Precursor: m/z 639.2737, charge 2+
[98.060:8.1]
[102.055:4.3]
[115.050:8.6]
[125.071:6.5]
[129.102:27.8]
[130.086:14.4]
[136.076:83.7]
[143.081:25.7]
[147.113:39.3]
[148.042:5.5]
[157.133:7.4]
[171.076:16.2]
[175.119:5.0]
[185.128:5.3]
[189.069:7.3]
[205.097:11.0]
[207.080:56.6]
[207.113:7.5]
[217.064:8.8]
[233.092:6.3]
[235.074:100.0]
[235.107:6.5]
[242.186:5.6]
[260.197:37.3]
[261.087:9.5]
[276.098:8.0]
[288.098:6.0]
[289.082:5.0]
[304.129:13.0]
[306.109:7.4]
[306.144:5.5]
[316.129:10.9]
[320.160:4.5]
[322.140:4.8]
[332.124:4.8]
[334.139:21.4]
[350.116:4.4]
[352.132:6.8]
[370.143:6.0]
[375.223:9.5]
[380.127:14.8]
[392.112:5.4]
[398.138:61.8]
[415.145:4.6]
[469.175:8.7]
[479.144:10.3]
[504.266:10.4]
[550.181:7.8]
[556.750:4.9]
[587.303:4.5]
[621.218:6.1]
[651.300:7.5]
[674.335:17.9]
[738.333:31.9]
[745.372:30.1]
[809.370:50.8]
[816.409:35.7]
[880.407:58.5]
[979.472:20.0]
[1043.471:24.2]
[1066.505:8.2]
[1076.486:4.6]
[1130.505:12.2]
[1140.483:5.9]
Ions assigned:
235.074: b2
136.076: immonium Y
398.138: b3
880.407: y8
207.080: a2
809.370: y7
147.113: y1
260.197: y2
816.409: y8-CH4SO
738.333: y6
745.372: y7-CH4SO
129.102: y1-H2O
143.081: AA internal
1043.471: y9
334.139: b3-CH4SO
979.472: y9-CH4SO
674.335: y6-CH4SO
171.076: b2-CH4SO
380.127: b3-H2O
130.086: y1-NH3
304.129: SYA-H2O internal
1130.505: y10
504.266: y4
479.144: SM(+15.99)ED internal
375.223: y3
217.064: b2-H2O
469.175: b4
1066.505: y10-CH4SO
651.300: y5
207.113: YA-CO internal
306.109: ASM(+15.99) internal
235.107: YA internal
370.143: a3
242.186: y2-H2O
306.144: YAA internal
392.112: M(+15.99)ED internal
556.750: y10-H2O^2
322.140: SYA internal
587.303: y5-CH4SO
102.055: immonium E
ID: M(+15.99)SYAASM(+15.99)EDIK - 0.99
Elemental formula: C52H84N12O21S2
Calculated mass: 1276.5315 Da
Mass error: +1.0 ppm
Share of listed intensity explained: 85%
Residues whose order the peaks leave open: none

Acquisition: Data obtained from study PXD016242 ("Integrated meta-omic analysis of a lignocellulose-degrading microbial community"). Conditions of this sample: organism: SEM1b microbial consortium (Ruminiclostridium thermocellum, Coprothermobacter proteolyticus, Methanothermobacter thermautotrophicus and others); material: cells from culture; medium: spruce cellulose medium; time: 23 h. Proteins were cut into peptides with trypsin. Mass spectrometer: Q Exactive. Fragmentation method: HCD.